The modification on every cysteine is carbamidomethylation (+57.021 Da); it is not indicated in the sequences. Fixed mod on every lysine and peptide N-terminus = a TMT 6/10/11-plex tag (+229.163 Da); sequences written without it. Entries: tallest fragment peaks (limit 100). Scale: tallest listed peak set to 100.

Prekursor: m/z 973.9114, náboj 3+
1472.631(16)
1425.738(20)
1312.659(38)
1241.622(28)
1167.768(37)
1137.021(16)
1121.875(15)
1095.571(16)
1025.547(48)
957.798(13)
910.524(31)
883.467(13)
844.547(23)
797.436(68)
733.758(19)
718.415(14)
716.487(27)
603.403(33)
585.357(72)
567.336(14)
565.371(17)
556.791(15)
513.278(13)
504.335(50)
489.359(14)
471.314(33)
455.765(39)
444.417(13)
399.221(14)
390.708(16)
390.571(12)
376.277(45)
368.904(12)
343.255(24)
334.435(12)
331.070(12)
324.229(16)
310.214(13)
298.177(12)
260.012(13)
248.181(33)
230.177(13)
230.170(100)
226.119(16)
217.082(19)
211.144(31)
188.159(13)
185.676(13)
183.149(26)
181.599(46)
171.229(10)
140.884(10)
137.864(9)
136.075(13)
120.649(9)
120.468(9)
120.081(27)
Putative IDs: {"LQNPDLDSEALLTLPLLQLVQK": 0.99}
PTMs: only the fixed ones
Formula: C127[13C]8H229N29[15N]2O39
Monoisotopic mass: 2918.7098 Da
Backbone bonds with an ion: 15 of 21
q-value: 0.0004
Source protein: Fatty-acid amide hydrolase 1 (Faah, P97612)
Residues: 64-85
Species: Rattus norvegicus
Precursor neutral mass: 2918.712 Da
Fragment annotation:
183.15,int(LP-CO)
211.14,int(LP)
217.08,int(SE)
230.17,tag ion
324.23,int(LPL)
343.26,b1+
376.28,y1+
471.31,b2+
504.34,y2+
565.37,int(PLLQL)
585.36,b3+
603.40,y3+
716.49,y4+
797.44,b5+
844.55,y5+
910.52,b6+
1025.55,b7+
1167.77,y8+
1241.62,b9+
1312.66,b10+
1425.74,b11+

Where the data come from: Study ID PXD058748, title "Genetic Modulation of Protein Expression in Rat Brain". The specimen is from Rattus norvegicus. Sample details: material: whole brain. The proteins had been digested by trypsin. Instrument used: Orbitrap Fusion. Fragmentation used: HCD.